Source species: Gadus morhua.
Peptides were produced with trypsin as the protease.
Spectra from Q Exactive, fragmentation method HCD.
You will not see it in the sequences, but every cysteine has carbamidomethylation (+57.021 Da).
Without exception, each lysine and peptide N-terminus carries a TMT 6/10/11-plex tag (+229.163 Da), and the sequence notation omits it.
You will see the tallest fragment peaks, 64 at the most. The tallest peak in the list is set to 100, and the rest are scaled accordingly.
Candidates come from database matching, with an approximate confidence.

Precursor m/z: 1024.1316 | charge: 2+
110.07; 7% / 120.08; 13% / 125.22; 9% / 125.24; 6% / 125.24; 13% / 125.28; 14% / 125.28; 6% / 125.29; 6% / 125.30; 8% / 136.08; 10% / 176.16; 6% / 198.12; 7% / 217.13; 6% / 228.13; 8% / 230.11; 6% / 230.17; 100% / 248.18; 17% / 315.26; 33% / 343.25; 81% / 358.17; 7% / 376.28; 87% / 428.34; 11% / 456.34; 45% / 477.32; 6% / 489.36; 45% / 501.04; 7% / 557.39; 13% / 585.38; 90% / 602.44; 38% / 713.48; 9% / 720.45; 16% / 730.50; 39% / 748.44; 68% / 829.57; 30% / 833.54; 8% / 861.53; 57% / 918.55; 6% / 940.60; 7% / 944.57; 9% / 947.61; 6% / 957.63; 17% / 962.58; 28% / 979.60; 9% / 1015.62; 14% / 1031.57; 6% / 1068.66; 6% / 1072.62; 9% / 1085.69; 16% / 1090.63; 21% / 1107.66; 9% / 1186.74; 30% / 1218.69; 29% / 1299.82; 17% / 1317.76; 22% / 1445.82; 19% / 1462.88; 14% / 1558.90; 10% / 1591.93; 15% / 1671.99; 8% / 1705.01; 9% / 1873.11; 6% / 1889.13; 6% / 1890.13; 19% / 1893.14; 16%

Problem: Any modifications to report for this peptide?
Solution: No modifications to list.

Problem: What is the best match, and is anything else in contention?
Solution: LIEYLTQQVQLLK
Confidence in the match: 0.99
Other candidates: none close

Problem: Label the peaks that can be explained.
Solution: y1 = 376.28 | y2 = 489.36 | y3 = 602.44 | y4 = 730.50 | y5 = 829.57 | y6 = 957.63 | y7 = 1085.69 | y8 = 1186.74 | y9 = 1299.82 | y10 = 1462.88 | y11 = 1591.93 | y12 = 1705.01 | b1 = 343.25 | b2 = 456.34 | b3 = 585.38 | b4 = 748.44 | b5 = 861.53 | b6 = 962.58 | b7 = 1090.63 | b8 = 1218.69 | b9 = 1317.76 | b10 = 1445.82 | b11 = 1558.90 | b12 = 1671.99 | y4-NH3 = 713.48 | y6-NH3 = 940.60 | y7-NH3 = 1068.66 | b6-H2O = 944.57 | b7-H2O = 1072.62 | a1 = 315.26 | a2 = 428.34 | a3 = 557.39 | a4 = 720.45 | a5 = 833.54 | precursor-NH3^2 = 1015.62 | int QV = 228.13 | int TQ = 230.11 | int TQQ = 358.17 | imm Y = 136.08 | cleaved tag = 230.17